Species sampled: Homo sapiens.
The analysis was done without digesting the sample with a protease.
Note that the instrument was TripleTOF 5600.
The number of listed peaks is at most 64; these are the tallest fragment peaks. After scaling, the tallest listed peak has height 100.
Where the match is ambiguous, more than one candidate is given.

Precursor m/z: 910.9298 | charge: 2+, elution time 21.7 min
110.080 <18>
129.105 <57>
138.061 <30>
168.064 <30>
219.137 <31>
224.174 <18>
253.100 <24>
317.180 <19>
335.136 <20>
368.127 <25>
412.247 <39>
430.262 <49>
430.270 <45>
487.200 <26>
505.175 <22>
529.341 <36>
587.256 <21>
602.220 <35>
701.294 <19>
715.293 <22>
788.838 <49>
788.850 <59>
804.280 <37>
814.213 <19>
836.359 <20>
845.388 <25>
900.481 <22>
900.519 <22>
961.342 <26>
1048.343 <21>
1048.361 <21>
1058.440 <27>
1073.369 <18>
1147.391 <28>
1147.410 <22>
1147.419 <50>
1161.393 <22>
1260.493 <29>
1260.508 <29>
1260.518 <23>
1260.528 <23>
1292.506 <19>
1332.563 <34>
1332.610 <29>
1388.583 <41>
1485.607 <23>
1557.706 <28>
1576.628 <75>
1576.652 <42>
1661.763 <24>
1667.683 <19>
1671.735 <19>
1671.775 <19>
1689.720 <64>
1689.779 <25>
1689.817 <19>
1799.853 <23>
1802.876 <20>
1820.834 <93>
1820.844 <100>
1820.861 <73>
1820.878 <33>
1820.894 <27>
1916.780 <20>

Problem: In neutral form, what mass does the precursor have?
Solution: Computed: 1819.845 Da. Method: (m/z − 1.00728) × 2.

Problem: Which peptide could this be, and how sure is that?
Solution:
  STKLVSFHDDSDEDLL (99%)

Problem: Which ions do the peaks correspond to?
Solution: 1058.44 y9, 1292.51 y11, 317.18 b3, 430.27 b4, 529.34 b5, 900.48 b8, 1332.61 b12, 1576.65 b14, 788.84 b14++, 1689.78 b15, 845.39 b15++, 1671.74 b15-H2O, 1661.76 a15, 1820.86 precursor

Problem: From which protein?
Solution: Cation-independent mannose-6-phosphate receptor (IGF2R, P11717), residues 2474 to 2489.